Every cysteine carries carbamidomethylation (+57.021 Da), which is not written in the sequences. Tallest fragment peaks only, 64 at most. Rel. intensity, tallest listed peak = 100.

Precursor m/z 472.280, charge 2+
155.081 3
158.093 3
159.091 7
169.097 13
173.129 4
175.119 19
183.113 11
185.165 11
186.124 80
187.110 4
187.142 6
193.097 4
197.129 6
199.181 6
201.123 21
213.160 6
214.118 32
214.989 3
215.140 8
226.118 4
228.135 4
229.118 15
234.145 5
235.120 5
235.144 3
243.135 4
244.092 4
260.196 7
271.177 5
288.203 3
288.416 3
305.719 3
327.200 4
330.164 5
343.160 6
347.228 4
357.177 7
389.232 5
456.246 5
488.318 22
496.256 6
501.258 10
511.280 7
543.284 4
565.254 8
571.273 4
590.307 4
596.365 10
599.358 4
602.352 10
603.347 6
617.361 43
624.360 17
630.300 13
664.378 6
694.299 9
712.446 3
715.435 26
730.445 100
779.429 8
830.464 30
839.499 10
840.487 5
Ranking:
1) NVLESIIR [99%]
Modified residues: none; Formula: C41H74N12O13; Monoisotopic mass: 942.5498 Da; Intensity explained: 54%; Bonds covered: 5 of 7; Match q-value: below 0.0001; Species: Aquifex aeolicus; Order taken from the database: N1-V2, S5-I6
Annotation: 730.445 = y6+ | 186.124 = a2+ | 617.361 = y5+ | 214.118 = b2+ | 488.318 = y4+ | 201.123 = internal SI | 175.119 = y1+ | 185.165 = internal VL-CO | 183.113 = internal SI-H2O | 215.140 = internal LE-CO | 213.160 = internal VL | 456.246 = b4+ | 330.164 = internal LES | 271.177 = y2-NH3+ | 327.200 = b3+ | 243.135 = internal LE | 173.129 = internal SI-CO | 158.093 = y1-NH3+ | 288.203 = y2+

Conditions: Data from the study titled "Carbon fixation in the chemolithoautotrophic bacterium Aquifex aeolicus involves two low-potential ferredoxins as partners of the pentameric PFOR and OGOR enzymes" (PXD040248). Sample origin: Aquifex aeolicus. Sample conditions: strain: VF5; material: cells; medium: SME mineral medium with thiosulfate under H2/CO2; time: late exponential phase; extract: total protein extract (5% SDS), S-Trap digestion. Digest: trypsin. Run on Q Exactive, fragmented with HCD.